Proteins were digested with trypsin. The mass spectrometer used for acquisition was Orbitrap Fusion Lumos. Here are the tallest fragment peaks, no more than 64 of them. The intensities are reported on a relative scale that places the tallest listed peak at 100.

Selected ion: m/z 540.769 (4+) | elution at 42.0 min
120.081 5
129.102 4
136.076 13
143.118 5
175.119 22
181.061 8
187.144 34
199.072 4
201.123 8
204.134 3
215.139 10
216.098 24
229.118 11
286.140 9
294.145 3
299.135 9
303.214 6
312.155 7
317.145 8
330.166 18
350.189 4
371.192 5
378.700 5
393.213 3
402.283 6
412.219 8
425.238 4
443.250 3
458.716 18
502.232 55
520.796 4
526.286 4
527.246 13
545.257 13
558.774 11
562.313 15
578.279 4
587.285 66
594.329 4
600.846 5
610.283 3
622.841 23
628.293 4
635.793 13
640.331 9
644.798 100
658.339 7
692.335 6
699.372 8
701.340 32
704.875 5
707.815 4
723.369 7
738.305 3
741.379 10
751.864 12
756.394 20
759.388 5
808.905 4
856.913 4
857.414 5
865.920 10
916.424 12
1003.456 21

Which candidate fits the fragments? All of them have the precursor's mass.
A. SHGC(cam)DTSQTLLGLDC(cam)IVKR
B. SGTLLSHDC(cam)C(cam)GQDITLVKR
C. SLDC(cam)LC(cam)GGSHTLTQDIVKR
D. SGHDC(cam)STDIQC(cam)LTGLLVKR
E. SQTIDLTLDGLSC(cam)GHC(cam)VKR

The answer is E, SQTIDLTLDGLSC(cam)GHC(cam)VKR. Matched b and y fragment ions: 3 for A, 3 for B, 4 for C, 4 for D and 23 for E.

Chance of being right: 99%
What each peak is: y1 (175.119) | internal TI-CO (187.144) | b2-NH3 (199.072) | internal LS (201.123) | internal TI (215.139) | b2 (216.098) | internal ID (229.118) | internal LDG (286.140) | b3-H2O (299.135) | y2 (303.214) | internal TID-H2O (312.155) | b3 (317.145) | internal TID (330.166) | y5(2+) (350.189) | y6(2+) (378.700) | y3 (402.283) | b4-H2O (412.219) | internal TIDL (443.250) | y7(2+) (458.716) | y8(2+) (502.232) | b5-H2O (527.246) | b5 (545.257) | y9(2+) (558.774) | y4 (562.313) | y10-H2O(2+) (578.279) | y10(2+) (587.285) | y11-H2O(2+) (635.793) | b6-H2O (640.331) | y11(2+) (644.798) | b6 (658.339) | y12-H2O(2+) (692.335) | y5 (699.372) | y12(2+) (701.340) | b7-H2O (741.379) | y13(2+) (751.864) | y6 (756.394) | b7 (759.388) | y15-H2O(2+) (856.913) | y15-NH3(2+) (857.414) | y15(2+) (865.920) | y7 (916.424) | y8 (1003.456)